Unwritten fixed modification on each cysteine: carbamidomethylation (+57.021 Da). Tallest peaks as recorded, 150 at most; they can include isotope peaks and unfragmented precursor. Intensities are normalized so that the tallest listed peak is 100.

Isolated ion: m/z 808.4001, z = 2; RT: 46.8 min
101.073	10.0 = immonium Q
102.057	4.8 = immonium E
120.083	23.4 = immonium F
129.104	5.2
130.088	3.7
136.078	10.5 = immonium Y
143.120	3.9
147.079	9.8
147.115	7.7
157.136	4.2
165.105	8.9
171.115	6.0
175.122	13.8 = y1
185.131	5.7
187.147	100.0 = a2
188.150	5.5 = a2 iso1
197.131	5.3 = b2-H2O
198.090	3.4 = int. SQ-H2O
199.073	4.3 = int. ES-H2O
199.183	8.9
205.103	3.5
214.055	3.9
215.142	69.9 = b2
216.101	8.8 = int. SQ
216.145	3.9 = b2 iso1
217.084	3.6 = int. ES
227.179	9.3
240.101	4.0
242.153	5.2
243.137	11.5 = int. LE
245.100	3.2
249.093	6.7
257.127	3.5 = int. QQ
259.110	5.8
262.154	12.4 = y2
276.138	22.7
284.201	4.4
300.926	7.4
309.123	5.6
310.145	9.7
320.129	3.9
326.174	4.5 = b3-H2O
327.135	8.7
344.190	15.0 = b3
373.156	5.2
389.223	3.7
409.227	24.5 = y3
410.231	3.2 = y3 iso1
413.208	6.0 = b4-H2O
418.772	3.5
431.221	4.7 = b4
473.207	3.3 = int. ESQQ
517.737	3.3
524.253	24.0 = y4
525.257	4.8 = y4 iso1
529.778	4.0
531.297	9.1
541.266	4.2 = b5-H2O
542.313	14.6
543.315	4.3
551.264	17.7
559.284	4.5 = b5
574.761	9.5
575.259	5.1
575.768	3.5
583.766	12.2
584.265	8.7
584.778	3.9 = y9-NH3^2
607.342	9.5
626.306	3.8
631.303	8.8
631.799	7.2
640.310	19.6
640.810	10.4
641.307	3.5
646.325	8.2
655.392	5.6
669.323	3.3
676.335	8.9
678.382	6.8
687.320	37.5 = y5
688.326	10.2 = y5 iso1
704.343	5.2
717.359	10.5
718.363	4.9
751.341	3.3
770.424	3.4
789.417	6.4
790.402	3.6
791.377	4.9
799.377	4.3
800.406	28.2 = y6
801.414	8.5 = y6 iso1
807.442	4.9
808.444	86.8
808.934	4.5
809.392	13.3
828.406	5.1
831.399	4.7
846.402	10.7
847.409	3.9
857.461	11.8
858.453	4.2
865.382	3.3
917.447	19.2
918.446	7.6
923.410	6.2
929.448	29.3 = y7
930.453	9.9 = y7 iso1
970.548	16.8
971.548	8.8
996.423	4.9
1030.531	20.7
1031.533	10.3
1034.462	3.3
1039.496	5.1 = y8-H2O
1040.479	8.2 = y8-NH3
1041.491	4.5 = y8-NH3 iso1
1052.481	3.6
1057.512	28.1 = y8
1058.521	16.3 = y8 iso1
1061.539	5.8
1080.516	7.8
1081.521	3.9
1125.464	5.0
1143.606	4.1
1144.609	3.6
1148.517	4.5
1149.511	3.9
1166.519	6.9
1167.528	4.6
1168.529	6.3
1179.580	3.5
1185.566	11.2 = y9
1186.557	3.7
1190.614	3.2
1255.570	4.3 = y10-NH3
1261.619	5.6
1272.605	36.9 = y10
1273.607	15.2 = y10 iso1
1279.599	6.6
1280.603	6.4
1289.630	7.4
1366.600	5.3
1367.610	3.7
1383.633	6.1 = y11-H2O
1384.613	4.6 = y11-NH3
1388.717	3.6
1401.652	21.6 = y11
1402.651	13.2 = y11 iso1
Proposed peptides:
1. TLESQQELYDFSR	secure
Mods: none
Molecular formula: C70H106N18O26
Calculated mass: 1614.7526 Da
Error: +20.5 ppm
Intensity explained: 47%
Protein: GHKL domain-containing protein (CNY62_09155, A0A1D2LXI3)
Location: 217-229
Observed mass: 1614.786 Da
Order taken from the database: T1-L2

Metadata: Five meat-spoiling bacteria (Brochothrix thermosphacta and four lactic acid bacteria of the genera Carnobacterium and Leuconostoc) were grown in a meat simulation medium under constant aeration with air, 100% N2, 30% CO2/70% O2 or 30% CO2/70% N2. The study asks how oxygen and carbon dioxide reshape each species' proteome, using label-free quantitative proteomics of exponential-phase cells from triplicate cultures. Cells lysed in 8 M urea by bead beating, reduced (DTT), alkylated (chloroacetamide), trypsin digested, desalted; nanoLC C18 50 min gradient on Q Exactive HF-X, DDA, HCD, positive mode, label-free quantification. Experimental condition: material: bacterial cells; medium: meat simulation medium; time: exponential growth phase. Protein cleavage by trypsin. Fragment spectra were generated by HCD and measured on Q Exactive HF-X.